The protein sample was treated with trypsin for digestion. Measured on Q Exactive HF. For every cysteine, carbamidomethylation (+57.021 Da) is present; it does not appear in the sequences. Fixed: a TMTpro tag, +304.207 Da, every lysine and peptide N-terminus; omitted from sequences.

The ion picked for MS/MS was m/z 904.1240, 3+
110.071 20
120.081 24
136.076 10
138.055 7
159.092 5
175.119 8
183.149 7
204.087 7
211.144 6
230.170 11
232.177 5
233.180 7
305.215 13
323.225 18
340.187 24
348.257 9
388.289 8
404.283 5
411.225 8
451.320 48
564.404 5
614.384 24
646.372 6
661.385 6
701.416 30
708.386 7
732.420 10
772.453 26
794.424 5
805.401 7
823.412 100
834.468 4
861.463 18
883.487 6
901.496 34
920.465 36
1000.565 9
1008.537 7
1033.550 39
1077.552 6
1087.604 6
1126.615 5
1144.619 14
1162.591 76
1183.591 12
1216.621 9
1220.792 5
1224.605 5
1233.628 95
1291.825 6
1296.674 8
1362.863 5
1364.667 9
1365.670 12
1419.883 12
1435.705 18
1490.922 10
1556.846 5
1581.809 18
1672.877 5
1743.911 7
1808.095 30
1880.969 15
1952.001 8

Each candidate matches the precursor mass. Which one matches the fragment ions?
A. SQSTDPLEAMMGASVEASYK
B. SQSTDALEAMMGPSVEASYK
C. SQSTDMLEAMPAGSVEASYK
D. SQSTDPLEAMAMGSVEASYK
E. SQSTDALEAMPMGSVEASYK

(D)

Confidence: 0.99
Ion assignments: 451.320 (y1), 614.384 (y2), 701.416 (y3), 772.453 (y4), 901.496 (y5), 1000.565 (y6), 1087.604 (y7), 1144.619 (y8), 708.386 (b4), 823.412 (b5), 920.465 (b6), 1033.550 (b7), 1162.591 (b8), 1233.628 (b9), 1364.667 (b10), 1435.705 (b11), 883.487 (y5-H2O), 1126.615 (y8-H2O), 805.401 (b5-H2O), 183.149 (internal PL-CO), 211.144 (internal PL), 340.187 (internal PLE), 411.225 (internal PLEA), 136.076 (immonium Y), 305.215 (tag ion), 1365.670 (b10 iso1)